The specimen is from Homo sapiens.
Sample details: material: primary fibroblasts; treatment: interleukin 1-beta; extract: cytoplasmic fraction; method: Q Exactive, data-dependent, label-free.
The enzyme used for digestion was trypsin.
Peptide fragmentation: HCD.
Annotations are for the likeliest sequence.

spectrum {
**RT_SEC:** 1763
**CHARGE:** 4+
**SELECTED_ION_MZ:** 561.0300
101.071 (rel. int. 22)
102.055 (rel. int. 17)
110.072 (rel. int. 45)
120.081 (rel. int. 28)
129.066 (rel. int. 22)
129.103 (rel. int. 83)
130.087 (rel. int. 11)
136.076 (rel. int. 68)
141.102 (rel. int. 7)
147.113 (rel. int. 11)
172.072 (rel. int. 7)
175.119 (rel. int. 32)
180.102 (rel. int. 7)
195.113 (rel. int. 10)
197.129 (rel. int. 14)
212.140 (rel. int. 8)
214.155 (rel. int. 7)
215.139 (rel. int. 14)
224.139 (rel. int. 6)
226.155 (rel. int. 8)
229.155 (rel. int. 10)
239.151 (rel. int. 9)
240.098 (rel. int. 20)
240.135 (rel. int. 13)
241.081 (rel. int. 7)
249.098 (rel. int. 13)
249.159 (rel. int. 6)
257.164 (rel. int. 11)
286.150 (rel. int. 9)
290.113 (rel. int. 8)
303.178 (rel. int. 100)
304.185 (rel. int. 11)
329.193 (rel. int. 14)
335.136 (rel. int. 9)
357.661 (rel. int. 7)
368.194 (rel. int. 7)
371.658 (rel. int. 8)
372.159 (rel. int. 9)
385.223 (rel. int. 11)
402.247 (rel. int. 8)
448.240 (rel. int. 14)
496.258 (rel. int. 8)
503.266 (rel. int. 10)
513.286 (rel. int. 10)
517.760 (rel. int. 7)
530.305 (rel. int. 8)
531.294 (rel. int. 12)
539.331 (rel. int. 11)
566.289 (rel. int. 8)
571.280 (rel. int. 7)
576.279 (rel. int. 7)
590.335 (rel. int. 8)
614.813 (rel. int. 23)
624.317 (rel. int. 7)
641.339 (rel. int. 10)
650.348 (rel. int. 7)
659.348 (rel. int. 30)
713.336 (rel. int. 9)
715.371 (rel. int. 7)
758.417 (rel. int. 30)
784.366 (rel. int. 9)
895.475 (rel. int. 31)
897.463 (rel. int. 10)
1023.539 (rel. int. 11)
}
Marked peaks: 101.071 = immonium Q, 102.055 = immonium E, 110.072 = immonium H, 120.081 = b2-H2O(2+), 136.076 = immonium Y, 175.119 = y1, 239.151 = b2-H2O, 240.135 = b2-NH3, 257.164 = b2, 286.150 = y2-NH3, 303.178 = y2, 368.194 = b3-NH3, 385.223 = b3, 448.240 = y7(2+), 496.258 = b4-NH3, 503.266 = y8-H2O(2+), 513.286 = b4, 531.294 = y4, 624.317 = b5-NH3, 641.339 = b5, 650.348 = y10(2+), 659.348 = y5, 758.417 = y6, 895.475 = y7, 1023.539 = y8
Candidate peptides:
1. KQQQQEGN[Deamidated]YLQHVQLDQR, favoured
2. KQQQQ[Deamidated]EGNYLQHVQLDQR, outside chance
Localization is not certain.
Source protein: RanBP-type and C3HC4-type zinc finger-containing protein 1 (RBCK1, Q9BYM8) | Protein's organism: Homo sapiens